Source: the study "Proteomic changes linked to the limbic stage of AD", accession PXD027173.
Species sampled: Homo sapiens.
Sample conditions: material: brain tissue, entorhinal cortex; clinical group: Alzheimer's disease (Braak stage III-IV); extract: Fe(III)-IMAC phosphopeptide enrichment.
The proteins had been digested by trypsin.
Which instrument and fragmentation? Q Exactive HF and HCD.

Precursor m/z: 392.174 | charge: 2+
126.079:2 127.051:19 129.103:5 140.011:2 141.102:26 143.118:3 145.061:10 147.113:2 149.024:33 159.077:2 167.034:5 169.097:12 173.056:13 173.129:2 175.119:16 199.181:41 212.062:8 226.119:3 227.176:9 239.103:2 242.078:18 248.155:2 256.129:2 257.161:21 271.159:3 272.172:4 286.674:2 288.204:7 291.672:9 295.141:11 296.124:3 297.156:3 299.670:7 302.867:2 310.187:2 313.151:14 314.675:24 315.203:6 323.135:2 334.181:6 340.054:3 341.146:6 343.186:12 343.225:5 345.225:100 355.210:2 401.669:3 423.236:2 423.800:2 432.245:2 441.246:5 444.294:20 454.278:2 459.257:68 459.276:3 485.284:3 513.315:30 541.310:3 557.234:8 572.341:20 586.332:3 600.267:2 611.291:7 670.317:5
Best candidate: GDS(+79.97)VGLR - 0.99
Modifications: phosphorylation on S3
Calculated mass: 782.3324 Da
Matched intensity: 42%
Backbone bonds with an ion: 5 of 6
Observed mass: 782.333 Da
Assignments:
345.23 y3
513.32 y5-98
314.68 y6-98^2+
257.16 y5-98^2+
444.29 y4
242.08 b3-98
175.12 y1
173.06 b2
343.19 parent-98^2+
145.06 a2
611.29 y5
288.20 y2
341.15 b4-98
340.05 b3